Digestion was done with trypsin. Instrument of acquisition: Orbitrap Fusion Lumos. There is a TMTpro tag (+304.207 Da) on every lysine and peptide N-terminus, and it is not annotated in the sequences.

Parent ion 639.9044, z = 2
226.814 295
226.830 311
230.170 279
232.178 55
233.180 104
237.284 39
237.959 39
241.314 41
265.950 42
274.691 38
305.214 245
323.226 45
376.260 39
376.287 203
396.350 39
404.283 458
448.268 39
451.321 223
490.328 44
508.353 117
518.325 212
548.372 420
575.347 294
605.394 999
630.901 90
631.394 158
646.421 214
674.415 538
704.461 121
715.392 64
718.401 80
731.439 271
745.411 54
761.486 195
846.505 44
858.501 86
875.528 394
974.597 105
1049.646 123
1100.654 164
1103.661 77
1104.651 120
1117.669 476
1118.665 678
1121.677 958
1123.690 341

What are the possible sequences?
VNGVGPK [0.99]

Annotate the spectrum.
305.214 (intact tag) | 376.287 (a1) | 404.283 (b1) | 451.321 (y1) | 490.328 (a2) | 518.325 (b2) | 548.372 (y2) | 575.347 (b3) | 605.394 (y3) | 630.901 (precursor-H2O^2) | 631.394 (precursor-NH3^2) | 646.421 (a4) | 674.415 (b4) | 704.461 (y4) | 731.439 (b5) | 761.486 (y5) | 858.501 (y6-NH3) | 875.528 (y6)

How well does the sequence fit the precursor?
The expected m/z is 639.9049, making the error -0.8 ppm.

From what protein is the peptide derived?
Holliday junction branch migration complex subunit RuvA (ruvA, Q6MKB7), residues 79 to 85.

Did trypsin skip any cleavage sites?
No.